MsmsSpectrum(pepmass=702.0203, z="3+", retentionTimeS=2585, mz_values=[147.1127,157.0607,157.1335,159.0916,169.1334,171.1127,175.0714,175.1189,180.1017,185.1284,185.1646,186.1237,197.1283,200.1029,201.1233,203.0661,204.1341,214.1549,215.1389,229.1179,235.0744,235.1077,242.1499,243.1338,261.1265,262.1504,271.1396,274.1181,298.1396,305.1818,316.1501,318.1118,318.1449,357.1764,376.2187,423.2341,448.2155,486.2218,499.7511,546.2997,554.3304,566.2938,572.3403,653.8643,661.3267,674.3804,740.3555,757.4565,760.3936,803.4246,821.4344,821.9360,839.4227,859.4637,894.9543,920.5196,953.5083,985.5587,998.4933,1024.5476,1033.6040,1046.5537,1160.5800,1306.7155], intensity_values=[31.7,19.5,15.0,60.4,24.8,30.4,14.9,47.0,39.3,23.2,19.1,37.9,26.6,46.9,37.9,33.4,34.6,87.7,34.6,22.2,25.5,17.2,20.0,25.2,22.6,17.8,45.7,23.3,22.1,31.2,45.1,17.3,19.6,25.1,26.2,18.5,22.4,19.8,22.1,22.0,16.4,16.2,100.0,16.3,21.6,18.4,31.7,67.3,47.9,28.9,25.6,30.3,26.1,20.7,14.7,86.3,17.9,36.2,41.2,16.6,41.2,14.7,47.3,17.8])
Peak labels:
147.1127 y1
204.1341 y2
305.1818 y3
376.2187 y4
572.3403 y6
757.4565 y8
920.5196 y9
1033.6040 y10
1306.7155 y12
653.8643 y12^2
821.4344 y15^2
894.9543 y16^2
203.0661 b2
316.1501 b3
186.1237 y2-18
180.1017 y4-17^2
554.3304 y6-18
298.1396 b3-18
486.2218 b5-64
175.0714 a2
159.0916 Imm-W
821.9360 y15^2 M+1
Candidate: SDIM[Oxidation]STFSWLYGKPVATGK (99%)
Modified residues: oxidation on M4 | Formula: C96H146N22O29S | Error: +2.1 ppm | Share of listed intensity explained: 41% | Species: Aliivibrio salmonicida | Measured neutral mass: 2103.039 Da

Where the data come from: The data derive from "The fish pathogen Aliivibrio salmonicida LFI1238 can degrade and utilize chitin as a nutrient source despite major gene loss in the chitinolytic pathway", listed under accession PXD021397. The sample was obtained from Aliivibrio salmonicida LFI1238. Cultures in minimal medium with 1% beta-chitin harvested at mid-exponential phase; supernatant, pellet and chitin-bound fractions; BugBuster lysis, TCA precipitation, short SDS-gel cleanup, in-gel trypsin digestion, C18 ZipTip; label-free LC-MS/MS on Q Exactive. Experimental condition: strain: LFI1238; medium: minimal medium with 1% beta-chitin as sole carbon source; time: mid-exponential phase. Digestion protease: trypsin. Instrument and fragmentation method: Q Exactive, HCD.